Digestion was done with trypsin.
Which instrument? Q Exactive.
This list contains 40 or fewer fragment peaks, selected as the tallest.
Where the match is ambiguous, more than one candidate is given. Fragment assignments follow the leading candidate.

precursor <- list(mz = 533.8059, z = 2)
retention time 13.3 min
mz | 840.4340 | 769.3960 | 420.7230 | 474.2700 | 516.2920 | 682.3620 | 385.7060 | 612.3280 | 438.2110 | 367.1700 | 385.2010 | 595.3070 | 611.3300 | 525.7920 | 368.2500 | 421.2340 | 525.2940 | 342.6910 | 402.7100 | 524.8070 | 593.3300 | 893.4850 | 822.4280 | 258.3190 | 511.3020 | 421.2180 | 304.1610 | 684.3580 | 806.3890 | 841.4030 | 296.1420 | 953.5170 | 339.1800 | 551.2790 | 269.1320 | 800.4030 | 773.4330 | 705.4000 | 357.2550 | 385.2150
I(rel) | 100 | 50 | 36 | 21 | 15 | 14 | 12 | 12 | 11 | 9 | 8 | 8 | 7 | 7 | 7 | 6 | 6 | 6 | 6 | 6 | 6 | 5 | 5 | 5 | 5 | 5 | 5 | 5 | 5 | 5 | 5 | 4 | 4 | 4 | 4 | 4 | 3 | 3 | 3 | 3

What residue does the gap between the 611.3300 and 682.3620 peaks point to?
Between the peaks lies a gap of 71.0320, matching alanine (A), for which the residue mass is 71.0371.

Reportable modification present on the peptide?
Nope.

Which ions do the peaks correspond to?
y2 +ER = 304.1610; y4 +AV = 474.2700; y5 +H = 611.3300; y6 +A = 682.3620; y7 +S = 769.3960; y7^2 = 385.2010; y8 +A = 840.4340; y8^2 = 420.7230; y9 +L = 953.5170; y3-18 = 385.2150; y8-18 = 822.4280; precursor-18^2 = 524.8070; precursor-17^2 = 525.2940; internal ASAH = 367.1700; precursor-17^2 M+1 = 525.7920

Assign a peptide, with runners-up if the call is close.
1) LLASAHAVER (confidence 99%)

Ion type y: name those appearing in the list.
y2, y4, y5, y6, y7, y8 and y9.

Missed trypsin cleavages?
No missed sites.

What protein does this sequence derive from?
Acyl-CoA dehydrogenase (CHLRE_16g675850v5, A0A2K3CVE5), residues 78 to 87.